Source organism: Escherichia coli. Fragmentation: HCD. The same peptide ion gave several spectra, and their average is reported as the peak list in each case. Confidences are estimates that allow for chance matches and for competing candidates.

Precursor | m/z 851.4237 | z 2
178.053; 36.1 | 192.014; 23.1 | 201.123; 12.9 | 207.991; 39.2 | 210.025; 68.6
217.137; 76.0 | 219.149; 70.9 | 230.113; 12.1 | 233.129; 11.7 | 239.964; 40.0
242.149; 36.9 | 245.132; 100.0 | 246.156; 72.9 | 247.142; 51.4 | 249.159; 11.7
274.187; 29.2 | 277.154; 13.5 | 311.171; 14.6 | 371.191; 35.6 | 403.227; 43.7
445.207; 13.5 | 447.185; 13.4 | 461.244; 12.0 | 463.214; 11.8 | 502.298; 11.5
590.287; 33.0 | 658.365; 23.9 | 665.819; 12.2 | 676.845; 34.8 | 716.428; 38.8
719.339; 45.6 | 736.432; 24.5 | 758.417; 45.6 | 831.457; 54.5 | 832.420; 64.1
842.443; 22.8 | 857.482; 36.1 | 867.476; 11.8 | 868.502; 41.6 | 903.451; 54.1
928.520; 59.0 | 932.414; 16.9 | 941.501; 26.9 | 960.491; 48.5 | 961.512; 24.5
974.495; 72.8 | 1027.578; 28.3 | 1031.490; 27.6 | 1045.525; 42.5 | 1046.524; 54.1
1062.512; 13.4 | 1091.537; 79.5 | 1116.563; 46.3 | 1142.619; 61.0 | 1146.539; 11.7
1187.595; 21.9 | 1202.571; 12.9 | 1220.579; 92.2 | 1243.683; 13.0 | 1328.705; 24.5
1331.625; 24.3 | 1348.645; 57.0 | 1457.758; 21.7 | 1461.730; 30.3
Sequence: VQESAAAAAALEEQASR
Confidence: confident, 99%
Mods: none; Intensity explained: 20%; Source protein: Methyl-accepting chemotaxis protein II (tar, P07017); Residues: 489-505; Species: Escherichia coli; Order taken from the database: V1-A5, Q14-R17
Assignments: 230.113 -> internal SAA | 461.244 -> y4 | 590.287 -> y5 | 719.339 -> y6 | 832.420 -> y7 | 903.451 -> y8 | 974.495 -> y9 | 1045.525 -> y10 | 1046.524 -> y10 isotope | 1116.563 -> y11 | 1187.595 -> y12